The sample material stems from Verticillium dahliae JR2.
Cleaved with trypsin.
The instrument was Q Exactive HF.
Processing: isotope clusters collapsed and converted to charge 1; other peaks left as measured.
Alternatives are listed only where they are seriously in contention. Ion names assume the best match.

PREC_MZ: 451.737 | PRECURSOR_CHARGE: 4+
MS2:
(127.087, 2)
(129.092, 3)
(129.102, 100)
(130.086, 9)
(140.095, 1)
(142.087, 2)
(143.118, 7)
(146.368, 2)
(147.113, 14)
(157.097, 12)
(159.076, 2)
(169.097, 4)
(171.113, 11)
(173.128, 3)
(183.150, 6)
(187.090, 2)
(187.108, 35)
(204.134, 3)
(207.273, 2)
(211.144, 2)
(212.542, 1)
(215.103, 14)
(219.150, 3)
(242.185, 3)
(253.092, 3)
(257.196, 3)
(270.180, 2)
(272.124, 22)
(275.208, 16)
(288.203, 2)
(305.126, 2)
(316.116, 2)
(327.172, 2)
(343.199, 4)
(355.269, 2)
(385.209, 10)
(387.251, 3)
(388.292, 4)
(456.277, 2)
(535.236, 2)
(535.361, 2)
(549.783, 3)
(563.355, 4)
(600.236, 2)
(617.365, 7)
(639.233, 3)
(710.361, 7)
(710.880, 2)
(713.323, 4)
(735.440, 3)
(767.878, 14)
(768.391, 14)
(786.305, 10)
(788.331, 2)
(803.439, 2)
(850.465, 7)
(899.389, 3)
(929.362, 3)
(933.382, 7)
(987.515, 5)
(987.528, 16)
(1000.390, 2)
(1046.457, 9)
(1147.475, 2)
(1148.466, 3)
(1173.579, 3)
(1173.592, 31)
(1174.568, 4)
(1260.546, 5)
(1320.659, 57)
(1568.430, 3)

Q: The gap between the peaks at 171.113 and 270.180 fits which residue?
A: The match is valine (V): gap 99.067, residue mass 99.068.

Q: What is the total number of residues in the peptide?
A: It contains 16 residues.

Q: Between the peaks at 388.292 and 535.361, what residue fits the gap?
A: They sit 147.069 apart, and that matches phenylalanine (F) (residue mass 147.068).

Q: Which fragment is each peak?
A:
mz,ion
147.113,y1
275.208,y2
388.292,y3
535.361,y4
735.440,y6
850.465,y7
987.528,y8
1173.592,y10
1320.659,y11
710.361,y12^2
767.878,y13^2
171.113,b2
270.180,b3
385.209,b4
129.102,y1-H2O
130.086,y1-NH3
257.196,y2-H2O
549.783,y9-H2O^2
143.118,a2
242.185,a3
272.124,internal GVD
316.116,internal DEA

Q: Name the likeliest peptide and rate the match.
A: LGVDVFGEHDEAFLKK
How sure: 0.99

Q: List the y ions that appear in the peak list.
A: y1, y2, y3, y4, y6, y7, y8, y10, y11, y12 and y13.